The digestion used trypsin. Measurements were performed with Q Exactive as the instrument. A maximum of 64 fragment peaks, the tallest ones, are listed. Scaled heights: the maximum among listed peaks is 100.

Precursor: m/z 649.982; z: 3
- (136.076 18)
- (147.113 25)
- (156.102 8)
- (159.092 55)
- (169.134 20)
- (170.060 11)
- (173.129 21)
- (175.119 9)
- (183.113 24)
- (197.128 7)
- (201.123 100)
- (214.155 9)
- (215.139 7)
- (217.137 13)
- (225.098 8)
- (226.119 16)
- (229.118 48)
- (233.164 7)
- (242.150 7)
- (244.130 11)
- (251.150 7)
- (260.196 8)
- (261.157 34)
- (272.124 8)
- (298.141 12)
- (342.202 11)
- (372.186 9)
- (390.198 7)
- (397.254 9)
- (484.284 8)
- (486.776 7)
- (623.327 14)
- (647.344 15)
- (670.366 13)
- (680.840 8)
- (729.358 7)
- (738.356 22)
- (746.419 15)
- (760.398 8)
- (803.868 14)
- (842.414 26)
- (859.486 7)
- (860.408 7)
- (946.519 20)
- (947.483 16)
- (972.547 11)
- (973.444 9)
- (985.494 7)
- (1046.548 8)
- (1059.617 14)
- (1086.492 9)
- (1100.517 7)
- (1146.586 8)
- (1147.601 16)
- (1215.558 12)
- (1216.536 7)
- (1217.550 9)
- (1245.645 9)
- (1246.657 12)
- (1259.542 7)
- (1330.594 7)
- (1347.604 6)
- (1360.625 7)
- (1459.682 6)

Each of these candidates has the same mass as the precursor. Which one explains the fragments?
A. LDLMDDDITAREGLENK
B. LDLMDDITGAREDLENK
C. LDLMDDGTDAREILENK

C fits best. The b and y ion matches total 11 for A, 11 for B and 13 for C.

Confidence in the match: very high
Matched peaks: 147.113 -> y1+, 201.123 -> a2+, 229.118 -> b2+, 244.130 -> y2-NH3+, 261.157 -> y2+, 342.202 -> b3+, 372.186 -> y3-H2O+, 390.198 -> y3+, 486.776 -> y8++, 623.327 -> y11++, 680.840 -> y12++, 729.358 -> y13-H2O++, 738.356 -> y13++, 803.868 -> y14++, 860.408 -> y15++, 972.547 -> y8+, 1245.645 -> y11+, 1246.657 -> y11+ M+1